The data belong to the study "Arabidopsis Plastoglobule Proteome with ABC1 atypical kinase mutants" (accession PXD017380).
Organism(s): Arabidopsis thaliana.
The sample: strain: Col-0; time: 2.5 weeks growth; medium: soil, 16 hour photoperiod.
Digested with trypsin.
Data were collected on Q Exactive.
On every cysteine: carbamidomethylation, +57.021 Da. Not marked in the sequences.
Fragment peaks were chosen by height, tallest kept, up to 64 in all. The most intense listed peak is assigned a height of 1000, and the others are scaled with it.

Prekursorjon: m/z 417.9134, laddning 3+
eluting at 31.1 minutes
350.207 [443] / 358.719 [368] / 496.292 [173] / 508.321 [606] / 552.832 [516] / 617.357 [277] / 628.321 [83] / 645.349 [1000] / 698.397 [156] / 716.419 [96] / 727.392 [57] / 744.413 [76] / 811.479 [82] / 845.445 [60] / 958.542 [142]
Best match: FLRGNGVTLFK
Confidence: 0.99
PTMs: none | Molecular formula: C59H94N16O14 | Theoretical neutral mass: 1250.7135 Da | Explained intensity: 73% | Neutral mass: 1250.718 Da
Peak assignments: y(9)++ = 496.292, y(4) = 508.321, y(10)++ = 552.832, a(6) = 617.357, b(6)-NH3 = 628.321, b(6) = 645.349, a(7) = 716.419, b(7)-NH3 = 727.392, b(7) = 744.413, b(9) = 958.542